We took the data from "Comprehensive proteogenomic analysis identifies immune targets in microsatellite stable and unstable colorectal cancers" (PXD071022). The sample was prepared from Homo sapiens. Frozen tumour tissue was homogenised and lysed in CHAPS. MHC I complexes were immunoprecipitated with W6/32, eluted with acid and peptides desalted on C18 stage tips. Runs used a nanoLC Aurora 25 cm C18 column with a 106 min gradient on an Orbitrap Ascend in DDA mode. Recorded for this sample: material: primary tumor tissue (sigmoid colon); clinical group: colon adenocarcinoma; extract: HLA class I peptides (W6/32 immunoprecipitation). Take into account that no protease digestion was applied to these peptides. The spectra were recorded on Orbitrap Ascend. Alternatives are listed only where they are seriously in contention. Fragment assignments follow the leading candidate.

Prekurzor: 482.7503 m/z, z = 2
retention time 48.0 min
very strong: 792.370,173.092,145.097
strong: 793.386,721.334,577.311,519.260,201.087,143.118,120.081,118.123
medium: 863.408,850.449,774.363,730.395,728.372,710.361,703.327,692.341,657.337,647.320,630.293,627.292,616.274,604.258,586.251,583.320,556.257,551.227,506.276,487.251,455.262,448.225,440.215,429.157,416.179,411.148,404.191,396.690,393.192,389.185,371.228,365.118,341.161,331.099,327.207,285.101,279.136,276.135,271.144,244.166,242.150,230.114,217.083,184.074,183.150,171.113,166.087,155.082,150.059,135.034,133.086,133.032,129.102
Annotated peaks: y2 +PK at 244.17; y4 +GM[+15.9949] at 448.23; y5 +A at 519.26; y6 +Q at 647.32; b2 +GL at 171.11; b7 at 721.33; y1-H2O at 129.10; y5-CH4SO at 455.26; y6-CH4SO at 583.32; y6-NH3 at 630.29; y7-CH4SO at 730.40; y7-NH3++ at 389.19; b7-CH4SO at 657.34; b7-H2O at 703.33; a2 at 143.12; int. FQAG at 404.19; Imm-F at 120.08
ID: GLFQAGM[+15.9949]PK
Confidence: 99%
Mods: oxidation on M7
Calculated monoisotopic mass: 963.4848 Da
Precursor mass error: +1.3 ppm
Cleavages seen: 5 of 8
Species: Homo sapiens